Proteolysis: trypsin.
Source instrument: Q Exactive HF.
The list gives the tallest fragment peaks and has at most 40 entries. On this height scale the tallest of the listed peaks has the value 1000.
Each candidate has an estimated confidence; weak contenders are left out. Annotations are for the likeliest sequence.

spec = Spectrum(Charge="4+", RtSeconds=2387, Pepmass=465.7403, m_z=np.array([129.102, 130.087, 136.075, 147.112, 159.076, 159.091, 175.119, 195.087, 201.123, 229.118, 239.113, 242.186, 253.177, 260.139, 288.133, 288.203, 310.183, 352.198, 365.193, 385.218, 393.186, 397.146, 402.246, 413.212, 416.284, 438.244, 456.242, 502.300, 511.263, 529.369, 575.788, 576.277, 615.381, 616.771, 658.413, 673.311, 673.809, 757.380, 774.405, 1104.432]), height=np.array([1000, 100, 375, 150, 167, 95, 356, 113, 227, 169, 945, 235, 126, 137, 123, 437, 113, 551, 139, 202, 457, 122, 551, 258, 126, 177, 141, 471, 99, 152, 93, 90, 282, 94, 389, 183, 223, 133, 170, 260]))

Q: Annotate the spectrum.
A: 175.119 y1 +R; 288.203 y2 +L; 402.246 y3 +N; 774.405 y7; 456.242 y8 2+ +H; 242.186 b2 +LK; 673.311 b11 2+; 385.218 y3-NH3; 757.380 y7-NH3; 511.263 y9-H2O 2+; 575.788 y10-H2O 2+; 576.277 y10-NH3 2+; 397.146 int HGSD; 136.075 Imm-Y; 159.091 Imm-W; 673.809 b11 2+ 13C

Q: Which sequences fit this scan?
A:
1) LKTWYEQHGSDLNLR - confident, 99%

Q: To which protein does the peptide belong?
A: Glucose-6-phosphate isomerase (GPI, Q3ZBD7), residues 13 to 27.